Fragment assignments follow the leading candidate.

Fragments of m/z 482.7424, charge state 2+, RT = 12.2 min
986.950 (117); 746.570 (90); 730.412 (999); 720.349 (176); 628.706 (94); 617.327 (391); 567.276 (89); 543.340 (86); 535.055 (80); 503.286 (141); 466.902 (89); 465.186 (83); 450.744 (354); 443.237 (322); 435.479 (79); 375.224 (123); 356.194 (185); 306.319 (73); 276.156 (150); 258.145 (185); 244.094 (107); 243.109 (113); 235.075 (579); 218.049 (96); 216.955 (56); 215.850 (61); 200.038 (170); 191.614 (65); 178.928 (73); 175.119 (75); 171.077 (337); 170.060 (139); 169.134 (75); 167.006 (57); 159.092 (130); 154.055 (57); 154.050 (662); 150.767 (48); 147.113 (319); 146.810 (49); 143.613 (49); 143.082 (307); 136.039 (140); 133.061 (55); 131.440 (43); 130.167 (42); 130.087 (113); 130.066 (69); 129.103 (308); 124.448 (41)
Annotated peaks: {"y1 +K": 147.113, "y2 +E": 276.156, "y3 +V": 375.224, "y4 +Q": 503.286, "y5 +N": 617.327, "y6 +L": 730.412, "b2 +SM[Oxidation]": 235.075, "y1-H2O": 129.103, "y1-NH3": 130.087, "y2-H2O": 258.145, "b2-CH4SO": 171.077, "precursor-CH4SO++": 450.744, "LNQ internal": 356.194}
Putative IDs:
1. SM[Oxidation]LNQVEK, almost certain
Mods: oxidation on M2; Monoisotopic mass: 963.4695 Da; Mass error: +0.7 ppm; Bonds covered: 6 of 7; Source protein: Enoyl-[acyl-carrier-protein] reductase [NADH] (THSYN_13045, A0A2K8U8C3); Residues: 206-213

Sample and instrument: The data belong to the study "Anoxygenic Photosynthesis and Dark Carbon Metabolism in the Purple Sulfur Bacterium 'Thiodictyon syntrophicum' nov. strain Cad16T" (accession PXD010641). Origin (species): Candidatus Thiodictyon syntrophicum str. Cad16. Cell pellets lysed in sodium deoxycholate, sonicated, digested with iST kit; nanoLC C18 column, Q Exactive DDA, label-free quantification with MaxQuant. Recorded for this sample: strain: Cad16T; genome: GCA_002813775.1; material: cells from in situ dialysis bag culture; medium: autotrophic Pfennig's medium II; setting: Lake Cadagno chemocline, in situ. Peptides were generated by digestion with trypsin. For these measurements the instrument was Q Exactive and fragmentation was done by HCD.